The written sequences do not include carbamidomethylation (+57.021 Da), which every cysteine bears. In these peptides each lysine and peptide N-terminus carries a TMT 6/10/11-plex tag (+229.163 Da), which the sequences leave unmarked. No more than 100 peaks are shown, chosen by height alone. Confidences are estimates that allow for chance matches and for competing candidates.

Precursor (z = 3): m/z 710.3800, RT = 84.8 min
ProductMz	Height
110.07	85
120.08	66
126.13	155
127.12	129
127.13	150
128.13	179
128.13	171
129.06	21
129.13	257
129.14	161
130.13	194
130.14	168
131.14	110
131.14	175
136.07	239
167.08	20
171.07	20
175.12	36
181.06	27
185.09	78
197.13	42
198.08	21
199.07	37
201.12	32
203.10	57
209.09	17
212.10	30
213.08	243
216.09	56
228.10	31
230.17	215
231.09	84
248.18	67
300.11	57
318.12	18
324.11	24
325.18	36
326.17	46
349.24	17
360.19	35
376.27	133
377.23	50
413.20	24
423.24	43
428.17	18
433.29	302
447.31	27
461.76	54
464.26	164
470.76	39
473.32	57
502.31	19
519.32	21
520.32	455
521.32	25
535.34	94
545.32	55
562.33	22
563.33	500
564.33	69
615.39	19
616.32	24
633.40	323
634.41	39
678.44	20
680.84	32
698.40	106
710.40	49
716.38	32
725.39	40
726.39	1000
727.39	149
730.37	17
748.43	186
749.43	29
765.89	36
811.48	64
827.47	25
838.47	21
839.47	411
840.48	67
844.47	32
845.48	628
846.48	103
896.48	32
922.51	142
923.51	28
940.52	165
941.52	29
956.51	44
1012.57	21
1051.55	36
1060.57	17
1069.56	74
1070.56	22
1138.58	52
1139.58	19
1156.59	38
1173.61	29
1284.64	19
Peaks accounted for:
mz,ion
376.27,y1
433.29,y2
520.32,y3
633.40,y4
748.43,y5
845.48,y6
423.24,y6++
1060.57,y8
377.23,b1
464.26,b2
563.33,b3
726.39,b4
839.47,b5
940.52,b6
1069.56,b7
1156.59,b8
1284.64,b9
502.31,y3-H2O
615.39,y4-H2O
827.47,y6-H2O
956.51,y7-NH3
545.32,b3-H2O
922.51,b6-H2O
1051.55,b7-H2O
1138.58,b8-H2O
349.24,a1
535.34,a3
698.40,a4
811.48,a5
185.09,internal PD-CO
198.08,internal SQ-H2O
201.12,internal LS
203.10,internal TE-CO
213.08,internal PD
216.09,internal SQ
231.09,internal TE
300.11,internal TES-H2O
318.12,internal TES
326.17,internal PDL
413.20,internal PDLS
428.17,internal SQPD
120.08,immonium F
136.07,immonium Y
230.17,cleaved tag
126.13,reporter
127.12,reporter
127.13,reporter
128.13,reporter
128.13,reporter
129.13,reporter
129.14,reporter
130.13,reporter
130.14,reporter
131.14,reporter
131.14,reporter
521.32,y3 13C
564.33,b3 13C
634.41,y4 13C
727.39,b4 13C
749.43,y5 13C
840.48,b5 13C
846.48,y6 13C
923.51,b6-H2O 13C
941.52,b6 13C
1070.56,b7 13C
1139.58,b8-H2O 13C
Hits: {"FSVYITESQPDLSGK": 0.99}
Mods: only the fixed ones; Chemical formula: C91[13C]8H155N19[15N]2O30; Intensity explained: 89%; Bond coverage: 14 of 14; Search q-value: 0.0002; Species: Mus musculus

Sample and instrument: The sample was sourced from Mus musculus. The sample: run type: fraction series; material: striatum; mixed conditions: vehicle + L-dopa and sitagliptin + L-dopa; fraction: fraction 07. For digestion, trypsin was used. Note that the data were acquired on Orbitrap Exploris 240 with HCD fragmentation.